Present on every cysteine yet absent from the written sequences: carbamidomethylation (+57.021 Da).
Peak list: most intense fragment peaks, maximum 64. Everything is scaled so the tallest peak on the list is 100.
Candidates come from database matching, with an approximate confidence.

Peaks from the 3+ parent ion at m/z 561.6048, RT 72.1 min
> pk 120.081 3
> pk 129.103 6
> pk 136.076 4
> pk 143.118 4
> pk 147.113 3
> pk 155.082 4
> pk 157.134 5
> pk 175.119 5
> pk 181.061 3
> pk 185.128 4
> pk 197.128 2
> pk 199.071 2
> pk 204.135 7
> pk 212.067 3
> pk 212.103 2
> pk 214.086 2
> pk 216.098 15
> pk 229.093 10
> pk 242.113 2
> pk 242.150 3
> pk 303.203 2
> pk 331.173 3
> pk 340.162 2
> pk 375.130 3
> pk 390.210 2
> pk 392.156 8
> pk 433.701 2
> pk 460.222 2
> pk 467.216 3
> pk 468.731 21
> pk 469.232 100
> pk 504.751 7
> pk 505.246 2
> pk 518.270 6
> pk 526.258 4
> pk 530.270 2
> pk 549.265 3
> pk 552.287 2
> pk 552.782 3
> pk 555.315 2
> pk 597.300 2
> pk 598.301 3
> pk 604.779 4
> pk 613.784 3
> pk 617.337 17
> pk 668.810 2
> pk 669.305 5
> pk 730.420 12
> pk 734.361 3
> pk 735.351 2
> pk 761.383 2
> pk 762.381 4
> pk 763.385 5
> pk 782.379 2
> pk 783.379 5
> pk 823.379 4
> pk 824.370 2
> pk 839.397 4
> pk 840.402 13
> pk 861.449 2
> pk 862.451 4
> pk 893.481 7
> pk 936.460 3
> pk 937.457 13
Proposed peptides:
  SQLQEGDN[Deamidated]HQELVGK, more likely than not, 65%
  SQLQEGDNHQ[Deamidated]ELVGK, less likely, 15%
Labelled peaks, taking the likeliest candidate: b2 216.098, y2 204.135, y1-H2O 129.103, y12-NH3++ 669.305, y11-H2O++ 604.779, y13++ 734.361, y11++ 613.784, y10++ 549.265, y1 147.113, b2-NH3 199.071, y3 303.203, y12-H2O++ 668.810

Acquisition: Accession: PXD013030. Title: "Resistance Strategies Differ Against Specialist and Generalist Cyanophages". The sample: organism: Synechococcus; treatment: cyanophage infection. Digestion: trypsin. Precursors were fragmented using HCD; instrument: Q Exactive.